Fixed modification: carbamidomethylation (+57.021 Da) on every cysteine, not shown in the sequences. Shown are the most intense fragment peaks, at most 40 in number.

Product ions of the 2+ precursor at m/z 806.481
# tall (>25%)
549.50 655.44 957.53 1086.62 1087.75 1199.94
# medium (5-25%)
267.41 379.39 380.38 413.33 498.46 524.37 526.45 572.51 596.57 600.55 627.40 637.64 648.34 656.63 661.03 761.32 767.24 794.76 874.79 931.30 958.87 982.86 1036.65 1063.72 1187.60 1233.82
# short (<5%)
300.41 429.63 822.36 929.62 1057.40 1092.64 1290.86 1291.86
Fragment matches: 379.39 [y3 +GFR]; 549.50 [y5 +GI]; 648.34 [y6 +V]; 957.53 [y9 +PVL]; 1086.62 [y10 +E]; 1199.94 [y11 +I]; 600.55 [y11²⁺]; 300.41 [b3 +LAD]; 413.33 [b4 +I]; 526.45 [b5 +I]; 655.44 [b6 +E]; 1063.72 [b10]; 1233.82 [b12 +GI]; 1290.86 [b13 +G]; 498.46 [a5]; 627.40 [a6]; 1092.64 [a11]; 1087.75 [y10 iso1]
Best match: LADIIEPVLVGIGFR - 50%; else LADIIEPVLVGLGFR - 50%
Mass alone cannot separate the I and L versions.
Precursor neutral mass: 1610.947 Da

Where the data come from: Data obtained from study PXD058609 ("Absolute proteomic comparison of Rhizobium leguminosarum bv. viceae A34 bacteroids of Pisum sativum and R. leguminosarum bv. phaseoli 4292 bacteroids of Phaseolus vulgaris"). The protease used was trypsin. Acquired on LTQ Orbitrap with CID. Low-resolution MS/MS; allow 0.5 m/z on fragment masses.